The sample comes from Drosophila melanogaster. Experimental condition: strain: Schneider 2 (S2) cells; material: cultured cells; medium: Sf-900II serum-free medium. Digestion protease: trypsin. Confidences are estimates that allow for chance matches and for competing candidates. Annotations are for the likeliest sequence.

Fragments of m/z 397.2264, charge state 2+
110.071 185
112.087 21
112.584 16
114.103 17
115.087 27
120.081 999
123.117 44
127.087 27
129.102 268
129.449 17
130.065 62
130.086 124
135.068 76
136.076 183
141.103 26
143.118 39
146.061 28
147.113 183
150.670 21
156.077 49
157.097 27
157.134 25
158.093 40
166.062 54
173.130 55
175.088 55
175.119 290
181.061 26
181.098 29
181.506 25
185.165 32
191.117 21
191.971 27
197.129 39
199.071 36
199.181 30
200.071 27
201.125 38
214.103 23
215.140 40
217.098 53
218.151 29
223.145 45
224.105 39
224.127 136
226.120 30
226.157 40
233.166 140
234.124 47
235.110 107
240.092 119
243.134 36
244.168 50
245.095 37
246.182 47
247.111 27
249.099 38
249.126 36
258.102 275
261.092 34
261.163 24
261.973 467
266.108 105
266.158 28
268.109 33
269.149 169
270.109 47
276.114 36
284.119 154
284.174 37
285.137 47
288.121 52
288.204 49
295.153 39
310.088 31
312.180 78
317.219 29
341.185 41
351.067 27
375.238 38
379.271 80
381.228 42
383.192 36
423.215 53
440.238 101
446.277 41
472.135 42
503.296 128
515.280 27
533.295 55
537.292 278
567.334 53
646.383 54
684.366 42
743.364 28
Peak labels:
mz,ion
120.081,Imm-F
129.102,y1-H2O
130.086,y1-NH3
147.113,y1
233.166,a2
246.182,y2
261.163,b2
270.109,ESA-H2O internal
288.121,ESA internal
317.219,y3
515.280,y5-H2O
533.295,y5
646.383,y6
Likeliest peptide: FLESAVK
Est. probability: 90%
PTMs: none; Elemental formula: C37H60N8O11; Monoisotopic mass: 792.4382 Da; Matched intensity: 28%; Bonds covered: 5 of 6; Source protein: Nucleoporin Nup188 (Nup188, A0A0B4K859); Residues: 566-572; Organism: Drosophila melanogaster; Precursor neutral mass: 792.438 Da